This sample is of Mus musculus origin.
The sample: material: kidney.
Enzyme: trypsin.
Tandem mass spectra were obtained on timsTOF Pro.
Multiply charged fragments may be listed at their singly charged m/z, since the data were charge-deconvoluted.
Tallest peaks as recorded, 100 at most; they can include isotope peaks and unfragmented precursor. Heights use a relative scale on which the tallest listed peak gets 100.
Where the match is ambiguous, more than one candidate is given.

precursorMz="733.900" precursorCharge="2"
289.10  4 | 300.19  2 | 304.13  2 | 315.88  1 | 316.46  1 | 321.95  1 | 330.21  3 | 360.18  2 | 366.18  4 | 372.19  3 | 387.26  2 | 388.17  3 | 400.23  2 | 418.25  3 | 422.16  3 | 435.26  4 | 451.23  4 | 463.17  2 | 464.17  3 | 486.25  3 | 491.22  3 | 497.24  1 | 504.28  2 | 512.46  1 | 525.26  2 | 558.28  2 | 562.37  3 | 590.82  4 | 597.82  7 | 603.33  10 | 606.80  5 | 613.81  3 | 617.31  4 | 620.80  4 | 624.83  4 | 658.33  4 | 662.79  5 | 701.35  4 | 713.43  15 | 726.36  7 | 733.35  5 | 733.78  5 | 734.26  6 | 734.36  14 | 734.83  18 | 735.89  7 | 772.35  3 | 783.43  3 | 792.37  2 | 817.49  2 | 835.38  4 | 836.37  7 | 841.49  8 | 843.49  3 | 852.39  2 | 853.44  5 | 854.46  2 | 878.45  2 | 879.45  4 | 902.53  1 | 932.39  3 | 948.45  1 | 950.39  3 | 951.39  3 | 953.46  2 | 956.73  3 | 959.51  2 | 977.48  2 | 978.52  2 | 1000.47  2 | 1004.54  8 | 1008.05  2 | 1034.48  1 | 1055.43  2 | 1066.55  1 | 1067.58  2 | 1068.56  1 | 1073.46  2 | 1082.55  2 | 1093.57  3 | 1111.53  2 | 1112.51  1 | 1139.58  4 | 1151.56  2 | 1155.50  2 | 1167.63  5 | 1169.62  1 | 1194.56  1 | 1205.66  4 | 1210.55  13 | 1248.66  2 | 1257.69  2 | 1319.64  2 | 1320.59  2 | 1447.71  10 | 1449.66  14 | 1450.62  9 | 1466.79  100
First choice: SVIYYQVK(+86.04)QPR (confidence 40%)
Measured neutral mass: 1465.785 Da
Identified fragments: 400.23 y3 | 713.43 y5 | 841.49 y6 | 1004.54 y7 | 1167.63 y8 | 300.19 b3 | 853.44 b7 | 1067.58 b8 | 1466.79 p